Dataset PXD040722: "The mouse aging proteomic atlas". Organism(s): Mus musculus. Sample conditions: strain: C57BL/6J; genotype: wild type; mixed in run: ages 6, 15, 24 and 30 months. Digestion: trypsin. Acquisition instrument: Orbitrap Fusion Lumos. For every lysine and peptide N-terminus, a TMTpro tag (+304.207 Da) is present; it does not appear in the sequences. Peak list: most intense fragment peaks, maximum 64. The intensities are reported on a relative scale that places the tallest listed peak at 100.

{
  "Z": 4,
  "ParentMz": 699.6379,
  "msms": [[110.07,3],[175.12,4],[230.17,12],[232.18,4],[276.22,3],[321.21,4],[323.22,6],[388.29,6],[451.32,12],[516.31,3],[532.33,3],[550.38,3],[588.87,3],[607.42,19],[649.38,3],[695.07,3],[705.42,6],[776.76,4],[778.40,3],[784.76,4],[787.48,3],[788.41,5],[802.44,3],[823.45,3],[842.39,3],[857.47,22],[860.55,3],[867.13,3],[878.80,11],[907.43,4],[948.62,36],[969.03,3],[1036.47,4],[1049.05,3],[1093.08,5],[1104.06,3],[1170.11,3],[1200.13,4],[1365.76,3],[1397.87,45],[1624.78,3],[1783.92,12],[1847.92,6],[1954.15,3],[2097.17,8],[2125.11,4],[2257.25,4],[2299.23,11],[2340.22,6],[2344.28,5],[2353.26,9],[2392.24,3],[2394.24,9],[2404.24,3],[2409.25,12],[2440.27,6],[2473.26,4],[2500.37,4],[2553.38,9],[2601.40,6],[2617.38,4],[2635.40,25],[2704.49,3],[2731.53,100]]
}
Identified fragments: y(1) +K at 451.32, y(2) +R at 607.42, y(5) +LLD at 948.62, y(6)^2 +D at 532.33, y(7)^2 +I at 588.87, y(11) at 1954.15, y(12)^3 +E at 695.07, y(14) +SS at 2257.25, y(15) +S at 2344.28, b(5) at 842.39, b(11) at 1847.92, y(3)-17 at 705.42, b(6)-64 at 907.43, b(7)-64 at 1036.47, b(11)-64 at 1783.92, b(14)-64 at 2125.11
Rank 1: M(ox)SSSEEESKIDLLDRK
Assignment confidence: very high, 99%
Chemical formula: C100[13C]21H206N24[15N]6O41S; Cleavages seen: 9 of 15; Protein: Tyrosine--tRNA ligase, cytoplasmic (Yars1, Q91WQ3); Taxon: Mus musculus